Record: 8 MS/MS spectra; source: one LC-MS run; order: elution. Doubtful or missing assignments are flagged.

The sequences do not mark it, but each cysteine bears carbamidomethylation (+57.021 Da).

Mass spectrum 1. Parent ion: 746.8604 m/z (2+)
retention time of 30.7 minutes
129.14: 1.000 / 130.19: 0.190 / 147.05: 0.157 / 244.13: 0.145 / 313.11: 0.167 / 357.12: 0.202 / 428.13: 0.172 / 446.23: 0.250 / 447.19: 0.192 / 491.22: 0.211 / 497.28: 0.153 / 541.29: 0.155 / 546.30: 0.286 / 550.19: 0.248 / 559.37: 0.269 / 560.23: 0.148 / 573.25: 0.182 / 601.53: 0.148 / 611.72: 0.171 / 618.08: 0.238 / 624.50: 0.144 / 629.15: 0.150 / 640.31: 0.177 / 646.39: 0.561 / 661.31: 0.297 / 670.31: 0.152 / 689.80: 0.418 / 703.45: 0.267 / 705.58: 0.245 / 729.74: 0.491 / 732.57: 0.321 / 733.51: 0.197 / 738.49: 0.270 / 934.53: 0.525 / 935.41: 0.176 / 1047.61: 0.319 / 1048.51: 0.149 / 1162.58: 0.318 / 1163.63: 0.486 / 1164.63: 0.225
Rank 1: DSKDLSDAN[+0.9840]ANTLK
Probability: 90%
Not ruled out: none found
Formula: C60H101N17O27
Fragment ions:
129.14: 1.000 (y1-H2O) / 130.19: 0.190 (unknown) / 147.05: 0.157 (y1) / 244.13: 0.145 (unknown) / 313.11: 0.167 (b3-H2O) / 357.12: 0.202 (unknown) / 428.13: 0.172 (b4-H2O) / 446.23: 0.250 (b4) / 447.19: 0.192 (unknown) / 491.22: 0.211 (unknown) / 497.28: 0.153 (unknown) / 541.29: 0.155 (b5-H2O) / 546.30: 0.286 (y5) / 550.19: 0.248 (unknown) / 559.37: 0.269 (b5) / 560.23: 0.148 (unknown) / 573.25: 0.182 (unknown) / 601.53: 0.148 (unknown) / 611.72: 0.171 (unknown) / 618.08: 0.238 (unknown) / 624.50: 0.144 (unknown) / 629.15: 0.150 (unknown) / 640.31: 0.177 (unknown) / 646.39: 0.561 (b6) / 661.31: 0.297 (y6) / 670.31: 0.152 (unknown) / 689.80: 0.418 (y13 2+) / 703.45: 0.267 (unknown) / 705.58: 0.245 (unknown) / 729.74: 0.491 (unknown) / 732.57: 0.321 (y7) / 733.51: 0.197 (y7 iso1) / 738.49: 0.270 (unknown) / 934.53: 0.525 (y9) / 935.41: 0.176 (y9 iso1) / 1047.61: 0.319 (y10) / 1048.51: 0.149 (y10 iso1) / 1162.58: 0.318 (y11) / 1163.63: 0.486 (unknown) / 1164.63: 0.225 (unknown)

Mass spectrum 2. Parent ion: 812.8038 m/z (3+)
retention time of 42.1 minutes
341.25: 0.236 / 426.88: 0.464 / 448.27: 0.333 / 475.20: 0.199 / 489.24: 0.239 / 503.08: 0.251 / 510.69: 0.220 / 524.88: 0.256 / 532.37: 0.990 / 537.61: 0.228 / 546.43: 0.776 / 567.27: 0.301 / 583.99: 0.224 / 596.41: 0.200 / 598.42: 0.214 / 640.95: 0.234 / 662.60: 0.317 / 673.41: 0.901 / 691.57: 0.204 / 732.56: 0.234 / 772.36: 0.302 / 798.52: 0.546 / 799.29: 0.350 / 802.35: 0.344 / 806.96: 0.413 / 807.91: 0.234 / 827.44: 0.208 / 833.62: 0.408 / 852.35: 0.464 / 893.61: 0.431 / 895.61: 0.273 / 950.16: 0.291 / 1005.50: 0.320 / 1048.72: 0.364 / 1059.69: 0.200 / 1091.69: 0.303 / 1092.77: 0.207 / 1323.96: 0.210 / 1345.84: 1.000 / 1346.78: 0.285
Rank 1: [+43.0058]-SRVGKKPVPVPSGVTATVTGQTVK
Probability: 30%
Not ruled out: none found
Fragment ions:
341.25: 0.236 (unknown) / 426.88: 0.464 (unknown) / 448.27: 0.333 (b8 2+) / 475.20: 0.199 (y4) / 489.24: 0.239 (unknown) / 503.08: 0.251 (unknown) / 510.69: 0.220 (unknown) / 524.88: 0.256 (unknown) / 532.37: 0.990 (y5) / 537.61: 0.228 (unknown) / 546.43: 0.776 (b10 2+) / 567.27: 0.301 (unknown) / 583.99: 0.224 (unknown) / 596.41: 0.200 (unknown) / 598.42: 0.214 (unknown) / 640.95: 0.234 (unknown) / 662.60: 0.317 (unknown) / 673.41: 0.901 (y14 2+) / 691.57: 0.204 (unknown) / 732.56: 0.234 (y7) / 772.36: 0.302 (unknown) / 798.52: 0.546 (unknown) / 799.29: 0.350 (unknown) / 802.35: 0.344 (b16 2+) / 806.96: 0.413 (p-H2O 3+) / 807.91: 0.234 (unknown) / 827.44: 0.208 (unknown) / 833.62: 0.408 (y8) / 852.35: 0.464 (unknown) / 893.61: 0.431 (b18-H2O 2+) / 895.61: 0.273 (b8) / 950.16: 0.291 (unknown) / 1005.50: 0.320 (y10) / 1048.72: 0.364 (unknown) / 1059.69: 0.200 (unknown) / 1091.69: 0.303 (b10) / 1092.77: 0.207 (b10 iso1) / 1323.96: 0.210 (unknown) / 1345.84: 1.000 (y14) / 1346.78: 0.285 (y14 iso1)

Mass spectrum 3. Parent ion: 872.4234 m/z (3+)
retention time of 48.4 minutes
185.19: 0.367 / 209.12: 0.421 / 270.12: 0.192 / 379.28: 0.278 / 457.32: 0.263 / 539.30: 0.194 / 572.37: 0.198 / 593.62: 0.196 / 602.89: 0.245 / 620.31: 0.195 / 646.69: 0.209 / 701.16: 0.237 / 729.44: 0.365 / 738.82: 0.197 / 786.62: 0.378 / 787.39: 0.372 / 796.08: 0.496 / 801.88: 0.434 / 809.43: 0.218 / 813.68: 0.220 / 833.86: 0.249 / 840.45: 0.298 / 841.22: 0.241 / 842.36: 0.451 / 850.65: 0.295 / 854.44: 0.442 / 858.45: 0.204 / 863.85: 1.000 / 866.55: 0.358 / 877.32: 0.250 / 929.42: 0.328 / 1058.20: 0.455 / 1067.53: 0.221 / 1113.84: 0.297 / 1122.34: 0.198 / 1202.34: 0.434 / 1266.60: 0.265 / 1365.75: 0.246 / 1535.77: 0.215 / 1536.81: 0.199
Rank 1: VICQGFTGKN[+0.9840]GTFHSEQAIAYGTK
Probability: 30%
Not ruled out: none found
Fragment ions:
185.19: 0.367 (a2) / 209.12: 0.421 (unknown) / 270.12: 0.192 (y5 2+) / 379.28: 0.278 (unknown) / 457.32: 0.263 (unknown) / 539.30: 0.194 (y5) / 572.37: 0.198 (unknown) / 593.62: 0.196 (unknown) / 602.89: 0.245 (y11 2+) / 620.31: 0.195 (unknown) / 646.69: 0.209 (unknown) / 701.16: 0.237 (unknown) / 729.44: 0.365 (unknown) / 738.82: 0.197 (unknown) / 786.62: 0.378 (unknown) / 787.39: 0.372 (unknown) / 796.08: 0.496 (unknown) / 801.88: 0.434 (y22 3+) / 809.43: 0.218 (b15-H2O 2+) / 813.68: 0.220 (unknown) / 833.86: 0.249 (unknown) / 840.45: 0.298 (unknown) / 841.22: 0.241 (unknown) / 842.36: 0.451 (unknown) / 850.65: 0.295 (unknown) / 854.44: 0.442 (unknown) / 858.45: 0.204 (unknown) / 863.85: 1.000 (unknown) / 866.55: 0.358 (p-H2O 3+) / 877.32: 0.250 (y16 2+) / 929.42: 0.328 (unknown) / 1058.20: 0.455 (y20 2+) / 1067.53: 0.221 (y10) / 1113.84: 0.297 (unknown) / 1122.34: 0.198 (y21 2+) / 1202.34: 0.434 (y22 2+) / 1266.60: 0.265 (unknown) / 1365.75: 0.246 (unknown) / 1535.77: 0.215 (unknown) / 1536.81: 0.199 (unknown)

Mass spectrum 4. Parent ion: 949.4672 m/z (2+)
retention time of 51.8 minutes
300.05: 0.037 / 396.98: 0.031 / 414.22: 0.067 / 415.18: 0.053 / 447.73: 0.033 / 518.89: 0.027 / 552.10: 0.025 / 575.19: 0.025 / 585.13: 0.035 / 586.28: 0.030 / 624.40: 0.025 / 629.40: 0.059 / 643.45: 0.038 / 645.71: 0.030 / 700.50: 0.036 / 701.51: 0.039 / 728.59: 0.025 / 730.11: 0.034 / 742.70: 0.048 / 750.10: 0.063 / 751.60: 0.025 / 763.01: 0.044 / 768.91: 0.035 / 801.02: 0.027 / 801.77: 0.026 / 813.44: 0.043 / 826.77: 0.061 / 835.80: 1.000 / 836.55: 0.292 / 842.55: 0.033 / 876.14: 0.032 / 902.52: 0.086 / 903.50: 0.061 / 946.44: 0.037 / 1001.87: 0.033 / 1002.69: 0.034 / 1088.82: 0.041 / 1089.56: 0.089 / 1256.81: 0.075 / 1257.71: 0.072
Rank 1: DLPNSN[+0.9840]PASVTTGPVQGSR
Probability: 15%
Not ruled out: DLPNSNPASVTTGPVQ[+0.9840]GSR (10%); DLPN[+0.9840]SNPASVTTGPVQGSR (10%)
Fragment ions, assuming the first:
300.05: 0.037 (unknown) / 396.98: 0.031 (unknown) / 414.22: 0.067 (unknown) / 415.18: 0.053 (unknown) / 447.73: 0.033 (unknown) / 518.89: 0.027 (unknown) / 552.10: 0.025 (unknown) / 575.19: 0.025 (unknown) / 585.13: 0.035 (unknown) / 586.28: 0.030 (unknown) / 624.40: 0.025 (b6-H2O) / 629.40: 0.059 (unknown) / 643.45: 0.038 (y6) / 645.71: 0.030 (unknown) / 700.50: 0.036 (y7) / 701.51: 0.039 (unknown) / 728.59: 0.025 (unknown) / 730.11: 0.034 (y15 2+) / 742.70: 0.048 (unknown) / 750.10: 0.063 (unknown) / 751.60: 0.025 (unknown) / 763.01: 0.044 (unknown) / 768.91: 0.035 (unknown) / 801.02: 0.027 (unknown) / 801.77: 0.026 (unknown) / 813.44: 0.043 (unknown) / 826.77: 0.061 (unknown) / 835.80: 1.000 (y17 2+) / 836.55: 0.292 (unknown) / 842.55: 0.033 (unknown) / 876.14: 0.032 (unknown) / 902.52: 0.086 (y9) / 903.50: 0.061 (y9 iso1) / 946.44: 0.037 (unknown) / 1001.87: 0.033 (unknown) / 1002.69: 0.034 (unknown) / 1088.82: 0.041 (y11) / 1089.56: 0.089 (unknown) / 1256.81: 0.075 (y13) / 1257.71: 0.072 (y13 iso1)

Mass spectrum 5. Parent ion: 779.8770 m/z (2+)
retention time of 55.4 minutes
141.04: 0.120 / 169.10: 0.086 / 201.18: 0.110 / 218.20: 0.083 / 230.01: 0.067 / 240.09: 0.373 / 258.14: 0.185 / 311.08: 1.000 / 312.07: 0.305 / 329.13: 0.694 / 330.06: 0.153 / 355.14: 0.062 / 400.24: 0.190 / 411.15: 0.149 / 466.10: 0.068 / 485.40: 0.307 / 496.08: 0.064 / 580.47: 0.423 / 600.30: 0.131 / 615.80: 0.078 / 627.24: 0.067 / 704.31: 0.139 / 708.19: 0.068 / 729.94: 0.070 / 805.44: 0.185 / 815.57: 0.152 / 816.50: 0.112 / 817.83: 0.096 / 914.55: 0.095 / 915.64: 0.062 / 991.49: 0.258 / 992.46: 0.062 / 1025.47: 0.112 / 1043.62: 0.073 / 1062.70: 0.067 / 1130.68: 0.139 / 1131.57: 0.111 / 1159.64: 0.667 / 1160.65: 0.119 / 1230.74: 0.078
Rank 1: [+27.9949]-AASAAPAWTGQTAEAK
Probability: 85%
Not ruled out: none found
Formula: C67H103N19O24
Fragment ions:
141.04: 0.120 (unknown) / 169.10: 0.086 (unknown) / 201.18: 0.110 (y2-NH3) / 218.20: 0.083 (y2) / 230.01: 0.067 (a3) / 240.09: 0.373 (b3-H2O) / 258.14: 0.185 (b3) / 311.08: 1.000 (b4-H2O) / 312.07: 0.305 (unknown) / 329.13: 0.694 (b4) / 330.06: 0.153 (unknown) / 355.14: 0.062 (unknown) / 400.24: 0.190 (b5) / 411.15: 0.149 (unknown) / 466.10: 0.068 (unknown) / 485.40: 0.307 (unknown) / 496.08: 0.064 (unknown) / 580.47: 0.423 (y11 2+) / 600.30: 0.131 (unknown) / 615.80: 0.078 (y12 2+) / 627.24: 0.067 (unknown) / 704.31: 0.139 (y7) / 708.19: 0.068 (unknown) / 729.94: 0.070 (unknown) / 805.44: 0.185 (y8) / 815.57: 0.152 (unknown) / 816.50: 0.112 (unknown) / 817.83: 0.096 (unknown) / 914.55: 0.095 (unknown) / 915.64: 0.062 (unknown) / 991.49: 0.258 (y9) / 992.46: 0.062 (y9 iso1) / 1025.47: 0.112 (unknown) / 1043.62: 0.073 (unknown) / 1062.70: 0.067 (y10) / 1130.68: 0.139 (unknown) / 1131.57: 0.111 (unknown) / 1159.64: 0.667 (y11) / 1160.65: 0.119 (y11 iso1) / 1230.74: 0.078 (y12)

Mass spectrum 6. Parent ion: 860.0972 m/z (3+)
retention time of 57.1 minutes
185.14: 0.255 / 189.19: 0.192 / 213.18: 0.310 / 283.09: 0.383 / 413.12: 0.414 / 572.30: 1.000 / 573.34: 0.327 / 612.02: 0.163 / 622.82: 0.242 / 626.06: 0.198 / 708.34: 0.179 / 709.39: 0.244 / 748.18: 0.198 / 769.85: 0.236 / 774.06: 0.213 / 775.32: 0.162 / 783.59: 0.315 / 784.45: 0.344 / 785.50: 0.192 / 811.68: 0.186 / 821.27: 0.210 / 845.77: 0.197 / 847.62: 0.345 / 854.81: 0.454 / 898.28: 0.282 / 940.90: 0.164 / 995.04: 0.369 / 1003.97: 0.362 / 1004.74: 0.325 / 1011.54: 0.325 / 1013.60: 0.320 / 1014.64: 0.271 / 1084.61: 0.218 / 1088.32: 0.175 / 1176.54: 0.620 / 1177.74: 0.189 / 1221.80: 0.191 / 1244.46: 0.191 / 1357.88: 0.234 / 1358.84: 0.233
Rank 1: none found

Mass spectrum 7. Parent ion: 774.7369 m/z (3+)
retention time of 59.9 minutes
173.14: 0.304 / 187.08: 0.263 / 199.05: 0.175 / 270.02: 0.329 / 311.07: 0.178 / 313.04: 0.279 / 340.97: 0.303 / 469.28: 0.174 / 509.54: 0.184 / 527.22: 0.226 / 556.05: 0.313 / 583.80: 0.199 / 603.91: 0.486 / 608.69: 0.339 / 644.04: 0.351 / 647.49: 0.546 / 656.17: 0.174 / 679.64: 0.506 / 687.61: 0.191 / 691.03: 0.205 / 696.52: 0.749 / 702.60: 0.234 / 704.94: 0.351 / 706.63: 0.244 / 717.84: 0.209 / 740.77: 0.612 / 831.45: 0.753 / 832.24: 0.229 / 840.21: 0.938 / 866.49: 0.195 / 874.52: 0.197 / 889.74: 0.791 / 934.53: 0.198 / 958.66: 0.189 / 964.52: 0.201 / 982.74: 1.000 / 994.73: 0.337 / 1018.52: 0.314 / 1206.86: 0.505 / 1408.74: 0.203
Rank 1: ESAAGEVQAADSPN[+0.9840]GLKPLPTLR
Probability: 95%
Not ruled out: none found
Formula: C99H164N28O36
Fragment ions:
173.14: 0.304 (unknown) / 187.08: 0.263 (unknown) / 199.05: 0.175 (b2-H2O) / 270.02: 0.329 (unknown) / 311.07: 0.178 (unknown) / 313.04: 0.279 (unknown) / 340.97: 0.303 (unknown) / 469.28: 0.174 (y4-NH3 or y8 2+) / 509.54: 0.184 (unknown) / 527.22: 0.226 (b6-H2O) / 556.05: 0.313 (unknown) / 583.80: 0.199 (unknown) / 603.91: 0.486 (y11 2+) / 608.69: 0.339 (unknown) / 644.04: 0.351 (unknown) / 647.49: 0.546 (y12 2+) / 656.17: 0.174 (unknown) / 679.64: 0.506 (unknown) / 687.61: 0.191 (unknown) / 691.03: 0.205 (unknown) / 696.52: 0.749 (y6) / 702.60: 0.234 (unknown) / 704.94: 0.351 (y13 2+) / 706.63: 0.244 (unknown) / 717.84: 0.209 (unknown) / 740.77: 0.612 (y14 2+) / 831.45: 0.753 (unknown) / 832.24: 0.229 (unknown) / 840.21: 0.938 (y16 2+) / 866.49: 0.195 (unknown) / 874.52: 0.197 (unknown) / 889.74: 0.791 (y17 2+) / 934.53: 0.198 (unknown) / 958.66: 0.189 (b20-H2O 2+) / 964.52: 0.201 (unknown) / 982.74: 1.000 (y19 2+) / 994.73: 0.337 (y9) / 1018.52: 0.314 (unknown) / 1206.86: 0.505 (y11) / 1408.74: 0.203 (y13)

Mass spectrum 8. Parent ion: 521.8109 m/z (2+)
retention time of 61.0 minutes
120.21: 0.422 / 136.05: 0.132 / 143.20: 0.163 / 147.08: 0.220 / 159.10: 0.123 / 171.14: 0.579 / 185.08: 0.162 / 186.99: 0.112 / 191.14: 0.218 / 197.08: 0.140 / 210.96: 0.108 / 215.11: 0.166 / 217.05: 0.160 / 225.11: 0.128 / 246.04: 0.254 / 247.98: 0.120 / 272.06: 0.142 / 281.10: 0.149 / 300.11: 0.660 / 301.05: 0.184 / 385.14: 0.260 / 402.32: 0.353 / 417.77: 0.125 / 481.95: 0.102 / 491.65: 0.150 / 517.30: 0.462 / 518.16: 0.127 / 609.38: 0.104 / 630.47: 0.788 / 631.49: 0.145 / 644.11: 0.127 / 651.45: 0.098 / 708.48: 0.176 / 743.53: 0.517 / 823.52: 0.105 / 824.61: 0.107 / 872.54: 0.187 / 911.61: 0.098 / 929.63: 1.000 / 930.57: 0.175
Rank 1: IGEILN[+0.9840]GVVK
Probability: 99%
Not ruled out: none found
Formula: C47H83N11O15
Fragment ions:
120.21: 0.422 (unknown) / 136.05: 0.132 (unknown) / 143.20: 0.163 (a2) / 147.08: 0.220 (y1) / 159.10: 0.123 (unknown) / 171.14: 0.579 (b2) / 185.08: 0.162 (unknown) / 186.99: 0.112 (unknown) / 191.14: 0.218 (unknown) / 197.08: 0.140 (unknown) / 210.96: 0.108 (unknown) / 215.11: 0.166 (unknown) / 217.05: 0.160 (unknown) / 225.11: 0.128 (unknown) / 246.04: 0.254 (unknown) / 247.98: 0.120 (unknown) / 272.06: 0.142 (unknown) / 281.10: 0.149 (unknown) / 300.11: 0.660 (b3) / 301.05: 0.184 (unknown) / 385.14: 0.260 (unknown) / 402.32: 0.353 (y4) / 417.77: 0.125 (unknown) / 481.95: 0.102 (unknown) / 491.65: 0.150 (unknown) / 517.30: 0.462 (y5) / 518.16: 0.127 (y5 iso1) / 609.38: 0.104 (unknown) / 630.47: 0.788 (y6) / 631.49: 0.145 (y6 iso1) / 644.11: 0.127 (unknown) / 651.45: 0.098 (unknown) / 708.48: 0.176 (unknown) / 743.53: 0.517 (y7) / 823.52: 0.105 (unknown) / 824.61: 0.107 (unknown) / 872.54: 0.187 (y8) / 911.61: 0.098 (unknown) / 929.63: 1.000 (y9) / 930.57: 0.175 (y9 iso1)

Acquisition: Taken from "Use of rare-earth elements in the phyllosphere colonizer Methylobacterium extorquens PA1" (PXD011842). Biological source: Methylorubrum extorquens PA1. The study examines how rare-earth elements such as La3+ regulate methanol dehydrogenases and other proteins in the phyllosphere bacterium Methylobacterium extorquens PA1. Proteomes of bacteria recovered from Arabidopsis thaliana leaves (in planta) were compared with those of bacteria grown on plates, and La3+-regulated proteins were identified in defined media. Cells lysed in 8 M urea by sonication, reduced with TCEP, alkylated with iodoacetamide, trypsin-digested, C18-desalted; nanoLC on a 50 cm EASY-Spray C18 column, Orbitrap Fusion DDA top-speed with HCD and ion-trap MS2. Digestion of the proteins employed trypsin. Acquired on Orbitrap Fusion with HCD. Low-resolution MS/MS; allow 0.5 m/z on fragment masses.